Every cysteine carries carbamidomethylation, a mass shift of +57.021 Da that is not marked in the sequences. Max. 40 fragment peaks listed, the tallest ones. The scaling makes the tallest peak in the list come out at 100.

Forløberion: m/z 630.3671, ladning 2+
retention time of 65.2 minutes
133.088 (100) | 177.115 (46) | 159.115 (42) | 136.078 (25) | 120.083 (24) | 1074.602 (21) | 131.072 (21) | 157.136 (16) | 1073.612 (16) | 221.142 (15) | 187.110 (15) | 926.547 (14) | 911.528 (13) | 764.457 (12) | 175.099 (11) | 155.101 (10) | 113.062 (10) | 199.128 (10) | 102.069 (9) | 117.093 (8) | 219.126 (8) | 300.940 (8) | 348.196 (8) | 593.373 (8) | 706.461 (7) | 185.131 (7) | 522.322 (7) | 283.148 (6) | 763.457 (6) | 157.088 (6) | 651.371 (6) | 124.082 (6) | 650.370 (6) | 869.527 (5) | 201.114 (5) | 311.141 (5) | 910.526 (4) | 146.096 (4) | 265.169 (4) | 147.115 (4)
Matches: {"SVFGYLAYLVK": "99%"}
Chemical formula: C63H94N12O15
Calculated monoisotopic mass: 1258.6962 Da
Intensity explained: 29%
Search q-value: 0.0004
Precursor neutral mass: 1258.720 Da
Order not fixed by the main ion series: S1-V2, A7-V10
Matched peaks: y1 (147.115); y5 (593.373); y6 (706.461); y7 (869.527); y8 (926.547); y9 (1073.612); b2 (187.110); a2 (159.115); Imm-F (120.083); Imm-Y (136.078)
Likely also present: AIYFLQIFSR (2+), giving b2 (185.131); b3 (348.196); y5 (650.370); y6 (763.457); y7 (910.526)

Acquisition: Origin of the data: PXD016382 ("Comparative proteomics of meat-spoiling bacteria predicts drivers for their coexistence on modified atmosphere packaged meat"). Sample conditions: material: bacterial cells; medium: meat simulation medium; time: exponential growth phase. The peptides come from proteins digested with trypsin. Acquisition: HCD on Q Exactive HF-X.